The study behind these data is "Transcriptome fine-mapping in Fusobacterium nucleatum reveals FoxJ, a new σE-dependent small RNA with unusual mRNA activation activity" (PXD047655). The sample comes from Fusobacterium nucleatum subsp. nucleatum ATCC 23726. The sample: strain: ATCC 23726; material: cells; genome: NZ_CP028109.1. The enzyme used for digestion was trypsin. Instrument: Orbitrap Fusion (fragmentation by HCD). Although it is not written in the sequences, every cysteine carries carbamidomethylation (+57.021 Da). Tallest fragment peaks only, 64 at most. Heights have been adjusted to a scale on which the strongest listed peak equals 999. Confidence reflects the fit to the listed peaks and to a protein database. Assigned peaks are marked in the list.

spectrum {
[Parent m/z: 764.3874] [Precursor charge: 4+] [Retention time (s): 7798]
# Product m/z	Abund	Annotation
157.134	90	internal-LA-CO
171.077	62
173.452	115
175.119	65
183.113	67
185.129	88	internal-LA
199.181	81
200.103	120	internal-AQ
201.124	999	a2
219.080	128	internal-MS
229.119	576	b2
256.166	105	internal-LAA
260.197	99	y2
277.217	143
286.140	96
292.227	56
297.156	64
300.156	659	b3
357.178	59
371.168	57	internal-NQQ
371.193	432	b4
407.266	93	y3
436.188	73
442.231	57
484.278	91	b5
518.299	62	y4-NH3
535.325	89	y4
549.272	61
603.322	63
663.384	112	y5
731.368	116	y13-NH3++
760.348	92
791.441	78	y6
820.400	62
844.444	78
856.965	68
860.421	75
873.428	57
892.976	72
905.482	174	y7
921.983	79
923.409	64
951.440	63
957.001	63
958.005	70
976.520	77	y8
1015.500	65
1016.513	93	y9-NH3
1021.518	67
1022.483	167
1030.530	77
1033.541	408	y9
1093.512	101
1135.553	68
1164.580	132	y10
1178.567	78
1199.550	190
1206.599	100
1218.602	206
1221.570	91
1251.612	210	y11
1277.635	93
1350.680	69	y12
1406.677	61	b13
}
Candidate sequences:
* DLAAIAMSYGHIYVAQVSMGANQQQFIK	secure
Mods: none
Chemical formula: C136H212N36O40S2
Calculated monoisotopic mass: 3053.5103 Da
Precursor error: +3.3 ppm
Explained intensity: 62%
Bond coverage: 16 of 27
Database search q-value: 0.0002
Neutral mass: 3053.520 Da
Residues whose order the peaks leave open: D1-L2, A6-Y13, V14-Q16, I27-K28